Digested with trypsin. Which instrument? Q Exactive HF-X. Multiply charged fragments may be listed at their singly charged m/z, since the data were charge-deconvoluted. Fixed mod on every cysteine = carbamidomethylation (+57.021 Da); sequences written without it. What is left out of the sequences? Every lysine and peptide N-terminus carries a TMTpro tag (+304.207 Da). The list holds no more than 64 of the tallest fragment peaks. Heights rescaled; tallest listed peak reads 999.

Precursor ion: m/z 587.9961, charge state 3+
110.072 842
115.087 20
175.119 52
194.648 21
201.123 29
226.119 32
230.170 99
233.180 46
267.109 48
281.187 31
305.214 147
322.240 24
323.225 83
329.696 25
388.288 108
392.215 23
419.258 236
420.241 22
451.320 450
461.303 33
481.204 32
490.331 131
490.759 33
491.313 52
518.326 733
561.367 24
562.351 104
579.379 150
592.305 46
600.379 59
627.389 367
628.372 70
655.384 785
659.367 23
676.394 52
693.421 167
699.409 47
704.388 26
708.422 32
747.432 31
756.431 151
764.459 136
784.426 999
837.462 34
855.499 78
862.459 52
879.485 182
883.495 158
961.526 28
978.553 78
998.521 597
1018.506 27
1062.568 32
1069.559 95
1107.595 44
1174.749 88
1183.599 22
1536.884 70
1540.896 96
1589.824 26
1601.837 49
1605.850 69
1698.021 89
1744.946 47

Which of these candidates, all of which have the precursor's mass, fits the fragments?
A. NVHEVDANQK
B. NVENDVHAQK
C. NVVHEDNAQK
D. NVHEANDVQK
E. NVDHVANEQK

Select A (NVHEVDANQK).

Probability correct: 99%
Ions assigned:
* 110.072 = imm H
* 267.109 = HE internal
* 305.214 = tag ion
* 419.258 = b1
* 451.320 = y1
* 481.204 = HEVD internal
* 490.331 = a2
* 490.759 = b6-H2O(2+)
* 518.326 = b2
* 561.367 = y2-H2O
* 562.351 = y2-NH3
* 579.379 = y2
* 592.305 = b8(2+)
* 627.389 = a3
* 655.384 = b3
* 676.394 = y3-NH3
* 693.421 = y3
* 747.432 = y4-NH3
* 756.431 = a4
* 764.459 = y4
* 784.426 = b4
* 855.499 = a5
* 862.459 = y5-NH3
* 879.485 = y5
* 883.495 = b5
* 961.526 = y6-NH3
* 978.553 = y6
* 998.521 = b6
* 1069.559 = b7
* 1107.595 = y7
* 1183.599 = b8